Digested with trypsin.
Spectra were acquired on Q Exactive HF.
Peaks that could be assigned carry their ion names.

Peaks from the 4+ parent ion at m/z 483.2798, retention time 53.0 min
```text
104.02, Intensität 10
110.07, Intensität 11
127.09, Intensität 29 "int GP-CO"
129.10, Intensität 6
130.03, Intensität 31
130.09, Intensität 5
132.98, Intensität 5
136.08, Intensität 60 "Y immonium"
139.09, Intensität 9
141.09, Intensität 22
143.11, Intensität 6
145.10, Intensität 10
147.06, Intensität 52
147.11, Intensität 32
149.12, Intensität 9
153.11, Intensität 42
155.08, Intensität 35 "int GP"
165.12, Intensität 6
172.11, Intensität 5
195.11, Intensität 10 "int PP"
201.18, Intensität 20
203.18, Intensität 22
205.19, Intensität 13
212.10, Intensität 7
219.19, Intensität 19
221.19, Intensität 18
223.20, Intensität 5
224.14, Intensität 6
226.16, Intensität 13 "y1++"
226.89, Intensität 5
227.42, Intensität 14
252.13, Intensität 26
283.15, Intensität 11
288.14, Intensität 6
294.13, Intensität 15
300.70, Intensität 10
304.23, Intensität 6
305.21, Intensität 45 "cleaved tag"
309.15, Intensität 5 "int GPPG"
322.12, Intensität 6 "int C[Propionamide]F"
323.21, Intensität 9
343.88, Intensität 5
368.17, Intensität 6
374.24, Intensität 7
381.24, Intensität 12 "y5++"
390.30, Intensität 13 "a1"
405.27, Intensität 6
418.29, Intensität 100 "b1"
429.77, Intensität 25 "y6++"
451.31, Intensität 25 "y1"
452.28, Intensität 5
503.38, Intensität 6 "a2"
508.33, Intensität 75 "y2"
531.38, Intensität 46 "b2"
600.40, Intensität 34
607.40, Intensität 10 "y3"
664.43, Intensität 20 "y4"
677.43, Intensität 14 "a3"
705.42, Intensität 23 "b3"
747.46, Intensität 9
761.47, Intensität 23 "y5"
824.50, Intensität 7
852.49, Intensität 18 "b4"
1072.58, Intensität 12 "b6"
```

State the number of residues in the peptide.
Its length is 12 residues.

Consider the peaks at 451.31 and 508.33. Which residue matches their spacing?
The observed gap, 57.02, agrees with the residue mass of glycine (G), 57.02.

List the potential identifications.
1) [iTRAQ8plex]-ILC[Propionamide]FYGPPGVGK[iTRAQ8plex] (prob. 0.90)

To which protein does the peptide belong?
Lon protease homolog, mitochondrial (LONP1, A0A8C2PBZ7), residues 542 to 553.